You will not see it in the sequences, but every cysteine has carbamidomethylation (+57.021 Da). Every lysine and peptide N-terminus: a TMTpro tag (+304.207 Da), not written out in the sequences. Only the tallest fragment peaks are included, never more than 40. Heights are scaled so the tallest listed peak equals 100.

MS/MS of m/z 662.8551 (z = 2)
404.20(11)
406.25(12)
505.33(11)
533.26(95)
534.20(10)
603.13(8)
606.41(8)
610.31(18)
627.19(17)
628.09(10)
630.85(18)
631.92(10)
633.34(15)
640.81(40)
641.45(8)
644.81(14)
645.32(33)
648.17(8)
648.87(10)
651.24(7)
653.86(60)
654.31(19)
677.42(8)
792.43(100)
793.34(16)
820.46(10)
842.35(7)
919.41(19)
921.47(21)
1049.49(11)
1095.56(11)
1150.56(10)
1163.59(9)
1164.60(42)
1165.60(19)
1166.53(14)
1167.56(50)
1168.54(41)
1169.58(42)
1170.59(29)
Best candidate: TVTADEQTR
Conf.: 99%
Also possible: none close
Calculated monoisotopic mass: 1323.6955 Da
Error: +0.1 ppm
Explained intensity: 46%
Bonds covered: 8 of 8
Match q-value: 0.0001
Organism: Streptomyces formicae
Neutral mass: 1323.696 Da
Stretches of unproven order: none
Fragment matches: y_3 +QTR 404.20; y_4 +E 533.26; y_5 +D 648.17; y_7 +TA 820.46; y_8 +V 919.41; b_1 +T 406.25; b_2 +V 505.33; b_3 +T 606.41; b_4 +A 677.42; b_5 +D 792.43; b_6 +E 921.47; b_7 +Q 1049.49; b_8 +T 1150.56; precursor-H2O^2 653.86; y_4 iso1 534.20; b_5 iso1 793.34

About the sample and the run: The sample was obtained from Streptomyces formicae. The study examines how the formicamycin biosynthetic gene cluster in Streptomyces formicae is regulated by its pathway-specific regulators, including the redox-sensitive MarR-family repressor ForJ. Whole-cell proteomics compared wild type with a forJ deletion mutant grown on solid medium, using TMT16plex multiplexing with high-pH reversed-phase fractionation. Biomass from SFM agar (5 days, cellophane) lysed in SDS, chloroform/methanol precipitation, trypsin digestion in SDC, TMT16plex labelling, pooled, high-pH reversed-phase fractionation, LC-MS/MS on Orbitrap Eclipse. Experimental condition: material: whole-cell biomass; medium: SFM agar; time: 5 days growth. For digestion, trypsin was used. Peptides were fragmented with CID and the spectra were recorded on Orbitrap Eclipse. Fragment tolerance: 0.5 m/z.